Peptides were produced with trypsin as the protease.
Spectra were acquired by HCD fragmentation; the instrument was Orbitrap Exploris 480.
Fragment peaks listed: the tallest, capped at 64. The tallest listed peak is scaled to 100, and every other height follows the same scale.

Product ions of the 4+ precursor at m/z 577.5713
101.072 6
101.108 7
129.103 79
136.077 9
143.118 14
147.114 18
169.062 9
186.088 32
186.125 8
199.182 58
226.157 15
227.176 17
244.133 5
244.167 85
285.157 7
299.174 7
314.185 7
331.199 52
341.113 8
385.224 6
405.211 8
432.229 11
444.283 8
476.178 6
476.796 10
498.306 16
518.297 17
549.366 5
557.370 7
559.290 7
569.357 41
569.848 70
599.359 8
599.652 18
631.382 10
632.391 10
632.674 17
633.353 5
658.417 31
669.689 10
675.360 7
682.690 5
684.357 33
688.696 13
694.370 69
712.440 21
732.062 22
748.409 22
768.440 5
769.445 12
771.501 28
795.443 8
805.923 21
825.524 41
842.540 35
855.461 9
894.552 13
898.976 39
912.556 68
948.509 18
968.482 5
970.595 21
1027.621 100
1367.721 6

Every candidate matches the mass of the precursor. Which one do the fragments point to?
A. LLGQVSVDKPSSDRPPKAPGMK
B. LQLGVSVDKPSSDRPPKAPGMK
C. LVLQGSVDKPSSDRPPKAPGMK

A, namely LLGQVSVDKPSSDRPPKAPGMK. Matched b and y fragment ions: 15 for A, 12 for B and 10 for C.

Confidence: 99%
Assignments: 101.072 immonium Q | 101.108 immonium K | 129.103 y1-H2O | 147.114 y1 | 199.182 a2 | 227.176 b2 | 285.157 internal-GQV | 299.174 internal-LGQ | 432.229 y4 | 599.652 y17^3+ | 632.674 y18^3+ | 675.360 y19^3+ | 684.357 y13^2+ | 694.370 y20^3+ | 732.062 y21^3+ | 748.409 y14^2+ | 805.923 y15^2+ | 855.461 y16^2+ | 898.976 y17^2+ | 948.509 y18^2+ | 1367.721 y13
Probable co-eluting peptide: KGQAITLISPK (2+), giving 186.125 b2 | 244.167 y2 | 314.185 b3 | 331.199 y3 | 385.224 b4 | 444.283 y4 | 498.306 b5 | 557.370 y5 | 658.417 y6 | 712.440 b7 | 771.501 y7 | 825.524 b8 | 842.540 y8 | 912.556 b9 | 970.595 y9 | 1027.621 y10